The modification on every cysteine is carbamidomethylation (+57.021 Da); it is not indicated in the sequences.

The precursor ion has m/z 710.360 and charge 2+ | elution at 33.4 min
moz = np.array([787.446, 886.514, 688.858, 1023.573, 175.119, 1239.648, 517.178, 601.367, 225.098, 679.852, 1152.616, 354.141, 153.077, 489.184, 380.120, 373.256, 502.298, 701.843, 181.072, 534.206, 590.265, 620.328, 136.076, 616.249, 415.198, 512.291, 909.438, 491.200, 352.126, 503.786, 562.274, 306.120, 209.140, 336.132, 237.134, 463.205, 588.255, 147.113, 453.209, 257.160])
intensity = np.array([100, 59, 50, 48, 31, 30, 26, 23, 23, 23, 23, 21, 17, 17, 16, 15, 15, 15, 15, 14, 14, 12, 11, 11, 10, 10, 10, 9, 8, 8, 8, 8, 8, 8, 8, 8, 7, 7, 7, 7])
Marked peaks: 175.119 -> y1 +R | 373.256 -> y3 +VV | 502.298 -> y4 +E | 601.367 -> y5 +V | 787.446 -> y6 +W | 886.514 -> y7 +V | 1023.573 -> y8 +H | 512.291 -> y8++ | 1152.616 -> y9 +E | 1239.648 -> y10 +S | 620.328 -> y10++ | 181.072 -> b1 +(+43.01)-H | 534.206 -> b4 +SEH | 257.160 -> y2-NH3 | 153.077 -> a1 | 701.843 -> prec-NH3++ | 209.140 -> internal-HV-CO | 237.134 -> internal-HV | 336.132 -> internal-SEH-H2O | 354.141 -> internal-SEH | 415.198 -> internal-WVE | 453.209 -> internal-SEHV
Best hit: (+43.01)-HSEHVWVEVVR, secure
PTMs: carbamylation on the N-terminus
Chemical formula: C63H94N20O18
Share of listed intensity explained: 65%
Cleavages seen: 9 of 10
Protein's organism: Homo sapiens

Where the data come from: The sample under study is from Homo sapiens. Recorded for this sample: clinical group: histologically normal; time: adult; material: monocytes; extract: basic reversed-phase peptide fractionation; method: basic reversed-phase fractionation, LTQ Orbitrap Elite; fraction: 05. Digested with trypsin. Tandem mass spectra were obtained by HCD.